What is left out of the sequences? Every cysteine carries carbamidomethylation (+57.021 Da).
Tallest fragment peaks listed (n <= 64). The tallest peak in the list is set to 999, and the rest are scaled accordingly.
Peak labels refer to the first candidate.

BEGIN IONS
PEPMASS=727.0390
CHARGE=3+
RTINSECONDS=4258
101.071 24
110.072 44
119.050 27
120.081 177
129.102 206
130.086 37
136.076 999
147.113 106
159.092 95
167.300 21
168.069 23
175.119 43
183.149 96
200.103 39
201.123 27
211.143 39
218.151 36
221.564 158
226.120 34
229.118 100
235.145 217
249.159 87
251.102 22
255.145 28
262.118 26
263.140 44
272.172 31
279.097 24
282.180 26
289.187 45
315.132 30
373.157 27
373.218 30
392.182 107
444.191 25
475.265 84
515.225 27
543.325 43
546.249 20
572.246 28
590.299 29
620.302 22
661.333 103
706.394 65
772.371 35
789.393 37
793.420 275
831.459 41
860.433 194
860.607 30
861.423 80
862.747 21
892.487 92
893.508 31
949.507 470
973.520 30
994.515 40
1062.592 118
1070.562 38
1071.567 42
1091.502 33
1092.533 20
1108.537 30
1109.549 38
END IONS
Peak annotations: 136.076 = imm(Y) | 235.145 = a2 | 129.102 = y1-H2O | 860.433 = y8 | 120.081 = imm(F) | 147.113 = y1 | 661.333 = y6 | 183.149 = PL-CO internal | 159.092 = imm(W) | 475.265 = y4 | 289.187 = y3 | 263.140 = b2 | 1071.567 = y10 iso1 | 994.515 = b8 | 200.103 = AQ internal | 211.143 = PL internal | 1070.562 = y10 | 1109.549 = b9 iso1 | 789.393 = y7 | 130.086 = y1-NH3 | 218.151 = y2 | 772.371 = y7-NH3 | 1091.502 = b9-NH3 | 973.520 = y9 | 1108.537 = b9 | 315.132 = QAD internal | 590.299 = y5 | 201.123 = y2-NH3 | 282.180 = PLA internal | 262.118 = NF internal | 444.191 = ADWA internal | 101.071 = imm(Q) | 620.302 = b5
Matches:
1) YVDKNFINNPLAQADWAAK as its M+1 isotope (probable, 90%)
Elemental formula: C100H148N26O29
Theoretical neutral mass: 2177.0906 Da
Organism: Homo sapiens
Order not fixed by the main ion series: Y1-V2, D3-N5, F6-N8

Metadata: Species: Homo sapiens. Recorded for this sample: material: liver tissue; method: LC-MS/MS, Q Exactive HF. MS2 fragmentation method: HCD.